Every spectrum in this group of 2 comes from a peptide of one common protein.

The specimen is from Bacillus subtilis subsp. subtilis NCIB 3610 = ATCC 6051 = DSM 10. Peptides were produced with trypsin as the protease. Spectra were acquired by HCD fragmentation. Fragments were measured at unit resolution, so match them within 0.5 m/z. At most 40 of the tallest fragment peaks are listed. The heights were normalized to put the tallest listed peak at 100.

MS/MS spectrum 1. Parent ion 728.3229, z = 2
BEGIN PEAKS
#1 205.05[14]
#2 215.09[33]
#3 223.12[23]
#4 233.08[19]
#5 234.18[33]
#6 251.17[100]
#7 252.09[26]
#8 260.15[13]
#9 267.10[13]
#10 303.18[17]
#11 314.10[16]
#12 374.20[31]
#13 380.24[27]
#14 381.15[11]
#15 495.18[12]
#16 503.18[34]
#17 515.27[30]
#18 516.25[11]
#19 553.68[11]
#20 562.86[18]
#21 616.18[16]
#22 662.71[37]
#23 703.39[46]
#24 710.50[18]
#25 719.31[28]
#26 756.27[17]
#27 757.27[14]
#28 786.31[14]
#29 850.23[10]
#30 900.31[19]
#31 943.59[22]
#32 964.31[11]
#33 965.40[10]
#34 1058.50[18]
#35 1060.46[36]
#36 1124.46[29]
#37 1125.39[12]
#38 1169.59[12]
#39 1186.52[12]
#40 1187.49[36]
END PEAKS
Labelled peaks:
ion	m/z
y3 +GAR	303.18
y4 +A	374.20
y5 +E	503.18
y6 +I	616.18
y7 +S	703.39
y9 +NM(+15.99)	964.31
y10 +C(+57.02)	1124.46
y10 2+	562.86
y12 2+ +TV	662.71
b2 +MT	233.08
y10-H2O 2+	553.68
b2-H2O	215.09
b3-H2O	314.10
a2	205.05
parent-H2O 2+	719.31
y10 M+1	1125.39
Best candidate: MTVC(+57.02)NM(+15.99)SIEAGAR
Confidence: 0.99

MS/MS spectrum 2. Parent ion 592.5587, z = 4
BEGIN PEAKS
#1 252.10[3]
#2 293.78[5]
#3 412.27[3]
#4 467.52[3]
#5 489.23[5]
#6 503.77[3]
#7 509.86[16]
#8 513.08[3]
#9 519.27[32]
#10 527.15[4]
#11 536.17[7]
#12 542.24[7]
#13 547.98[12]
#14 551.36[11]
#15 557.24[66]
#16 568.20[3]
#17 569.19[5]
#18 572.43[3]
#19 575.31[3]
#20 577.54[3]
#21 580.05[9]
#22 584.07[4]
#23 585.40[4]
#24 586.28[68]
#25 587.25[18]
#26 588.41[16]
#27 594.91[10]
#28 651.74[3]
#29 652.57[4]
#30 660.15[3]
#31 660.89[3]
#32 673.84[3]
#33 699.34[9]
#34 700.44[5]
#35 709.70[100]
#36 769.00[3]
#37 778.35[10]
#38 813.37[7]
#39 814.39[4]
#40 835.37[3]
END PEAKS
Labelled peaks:
ion	m/z
y4	489.23
y5 +P	586.28
y6 +I	699.34
y7 +N	813.37
b3 +VRR	412.27
b12 2+	709.70
b13 2+ +H	778.35
b13 3+	519.27
b14 3+ +N	557.24
b15 3+ +I	594.91
y5-H2O	568.20
y5 M+1	587.25
y6 M+1	700.44
y7 M+1	814.39
Best candidate: VRRPQNTFATMDHNIPTVNR
Confidence: 0.99

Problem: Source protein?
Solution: 3-isopropylmalate dehydratase large subunit (leuC, P80858).

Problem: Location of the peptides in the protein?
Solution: VRRPQNTFATMDHNIPTVNR (52-71), MTVCNMSIEAGAR (217-229).

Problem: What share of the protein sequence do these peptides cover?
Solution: 33 of its 472 residues (7%).